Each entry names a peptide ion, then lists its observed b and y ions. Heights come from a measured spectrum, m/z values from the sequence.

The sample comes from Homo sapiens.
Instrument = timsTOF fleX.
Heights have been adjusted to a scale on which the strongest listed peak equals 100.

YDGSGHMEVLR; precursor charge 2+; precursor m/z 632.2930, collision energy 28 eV
617.231 51 b6
784.413 21 y6
841.435 57 y7
976.383 14 b9
985.488 100 y9

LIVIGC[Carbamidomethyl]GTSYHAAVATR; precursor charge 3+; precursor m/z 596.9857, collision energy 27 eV
446.272 53 y4
567.289 56 y11^2
675.815 37 y13^2
725.405 37 y7
732.357 64 y14^2
781.891 100 y15^2
975.501 11 y9
1133.570 34 y11

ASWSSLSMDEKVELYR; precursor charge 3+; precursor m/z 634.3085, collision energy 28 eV
451.266 40 y3
468.761 52 y7^2
526.275 63 y8^2
580.309 32 y4
591.795 63 y9^2
635.311 47 y10^2
679.377 17 y5
691.853 67 y11^2
719.336 43 b7
735.369 100 y12^2
778.885 79 y13^2
807.472 47 y6
863.903 91 b15^2
871.925 57 y14^2
915.441 71 y15^2
936.515 29 y7
1051.542 30 y8
1269.614 14 y10
1382.698 8 y11

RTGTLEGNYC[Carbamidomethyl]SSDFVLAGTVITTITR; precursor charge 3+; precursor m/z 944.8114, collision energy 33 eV
276.167 36 y2
490.298 60 y4
529.309 40 b5
573.348 74 y11^2
591.346 28 y5
704.430 64 y6
794.838 82 b14^2
803.499 22 y7
844.373 100 b15^2
900.915 64 b16^2
904.546 37 y8
936.433 8 b17^2
961.568 54 y9
1015.468 42 b19^2
1032.605 33 y10
1065.002 50 b20^2
1121.544 85 b21^2
1145.689 43 y11
1172.068 39 b22^2
1259.628 43 y23^2
1279.134 23 b24^2
1329.658 39 b25^2

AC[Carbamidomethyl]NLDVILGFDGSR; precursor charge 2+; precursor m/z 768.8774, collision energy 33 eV
232.075 13 b2
319.172 9 y3
346.118 12 b3
434.199 19 y4
459.202 35 b4
574.229 17 b5
581.268 7 y5
638.289 78 y6
673.297 31 b6
751.373 100 y7
786.381 24 b7
864.457 70 y8
899.466 27 b8
956.487 10 b9
963.526 34 y9
1078.553 42 y10
1103.555 3 b10
1191.637 7 y11
1218.582 5 b11
1275.604 3 b12
1305.680 17 y12

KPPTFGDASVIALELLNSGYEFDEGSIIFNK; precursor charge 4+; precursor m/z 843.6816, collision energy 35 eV
261.158 56 y4^2
408.224 43 y3
500.759 68 b10^2
521.308 75 y4
557.301 69 b11^2
571.324 63 b5
592.819 96 b12^2
634.392 95 y5
649.361 56 b13^2
713.882 51 b14^2
721.424 79 y6
731.348 42 y12^2
743.372 37 b7
759.859 38 y13^2
770.424 37 b15^2
778.446 57 y7
803.375 57 y14^2
826.967 41 b16^2
860.397 8 y15^2
883.988 44 b17^2
901.441 41 b9
907.488 55 y8
916.939 100 y16^2
956.015 39 b19^2
973.481 62 y17^2
1000.510 77 b10
1022.515 53 y9
1037.546 29 b20^2
1038.002 30 y18^2
1094.544 35 y19^2
1102.068 52 b21^2
1113.594 10 b11
1169.584 21 y10
1184.631 25 b12
1186.605 47 y21^2
1233.115 47 b23^2
1298.626 50 y11
1326.147 54 b25^2
1369.663 47 b26^2
1401.198 8 y26^2
1426.758 31 b14
1518.711 11 y13

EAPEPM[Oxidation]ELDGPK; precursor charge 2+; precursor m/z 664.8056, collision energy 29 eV
201.087 100 b2
244.166 84 y2
298.140 99 b3
301.187 71 y3
416.214 61 y4
427.182 87 b4
529.298 93 y5
658.341 64 y6
800.313 65 b7
805.376 13 y7
902.429 68 y8
1028.424 30 b9
1031.471 48 y9
1128.524 51 y10

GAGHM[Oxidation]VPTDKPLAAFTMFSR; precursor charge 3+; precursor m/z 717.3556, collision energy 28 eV
470.182 24 b5
554.266 90 b11^2
569.250 43 b6
570.797 71 y10^2
610.808 27 b12^2
634.845 100 y11^2
641.308 79 y5
767.350 23 b8
788.376 55 y6
859.413 47 y7
882.377 25 b9
930.450 24 y8
988.474 44 b19^2
1140.587 11 y10

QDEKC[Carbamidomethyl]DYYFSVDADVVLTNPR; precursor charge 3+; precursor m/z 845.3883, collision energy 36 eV
272.172 72 y2
386.215 21 y3
487.262 71 y4
501.230 49 b4
551.711 53 b8^2
599.825 100 y11^2
600.346 42 y5
668.761 65 b10^2
699.415 60 y6
775.809 41 b12^2
798.483 45 y7
913.510 21 y8
918.375 47 b15^2
939.351 38 b7
967.909 46 b16^2
984.547 20 y9
1099.574 9 y10
1102.415 47 b8
1249.483 26 b9

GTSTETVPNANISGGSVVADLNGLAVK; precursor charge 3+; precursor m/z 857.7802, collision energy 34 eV
317.218 57 y3
476.199 44 b5
500.295 57 y10^2
601.367 9 y6
621.856 70 y13^2
676.315 73 b7
714.451 22 y7
750.425 63 y16^2
829.478 18 y8
899.987 84 y19^2
900.515 61 y9
948.513 64 y20^2
999.583 59 y10
1048.571 68 y22^2
1072.491 100 b11
1185.684 53 y12
1386.759 36 y15
1473.682 47 b16

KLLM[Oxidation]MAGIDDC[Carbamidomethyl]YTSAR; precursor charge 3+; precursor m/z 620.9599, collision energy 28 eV
333.188 41 y3
434.236 44 y4
494.195 76 y8^2
495.262 100 b9^2
597.299 55 y5
633.346 39 b5
704.383 51 b6
757.330 35 y6
761.405 45 b7
764.846 43 b13^2
810.347 46 y14^2
866.889 27 y15^2
872.357 24 y7
874.489 39 b8
987.384 52 y8
989.516 32 b9
1104.543 9 b10
1228.526 38 y11
1264.573 22 b11

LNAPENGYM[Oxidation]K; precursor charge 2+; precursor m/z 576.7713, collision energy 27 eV
228.134 19 b2
299.171 5 b3
396.224 23 b4
514.233 26 y4
628.276 23 y5
757.319 31 y6
854.371 100 y7
859.394 17 b8
925.408 28 y8
1039.451 20 y9

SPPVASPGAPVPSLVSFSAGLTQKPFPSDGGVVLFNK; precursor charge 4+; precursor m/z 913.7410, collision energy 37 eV
408.224 69 y3
452.250 76 b5
539.282 23 b6
566.803 100 y11^2
693.357 44 b8
752.912 85 y14^2
764.394 55 b9
867.465 57 y16^2
924.007 52 y17^2
952.517 90 y18^2
960.515 87 b11
988.036 53 y19^2
1031.552 72 y20^2
1132.600 67 y11
1148.602 68 y22^2
1198.136 57 y23^2
1260.678 40 b26^2
1346.721 41 y26^2
1356.752 11 b15

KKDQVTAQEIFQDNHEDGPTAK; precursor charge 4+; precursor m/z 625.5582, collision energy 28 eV
350.703 58 b6^2
372.224 73 b3
386.222 53 b7^2
416.250 24 y4
427.704 60 y8^2
450.251 37 b8^2
473.272 20 y5
484.725 36 y9^2
500.283 34 b4
514.772 72 b9^2
571.314 68 b10^2
588.299 55 y6
599.351 61 b5
606.268 44 y11^2
644.848 28 b11^2
679.802 78 y12^2
700.399 19 b6
708.878 48 b12^2
717.341 49 y7
736.344 100 y13^2
766.391 7 b13^2
771.436 73 b7
800.866 86 y14^2
823.413 54 b14^2
854.400 50 y8
864.895 37 y15^2
891.942 38 b15^2
899.495 50 b8
900.413 41 y16^2
950.937 45 y17^2
968.443 28 y9
1028.537 40 b9
1083.470 34 y10
1141.621 36 b10
1211.529 22 y11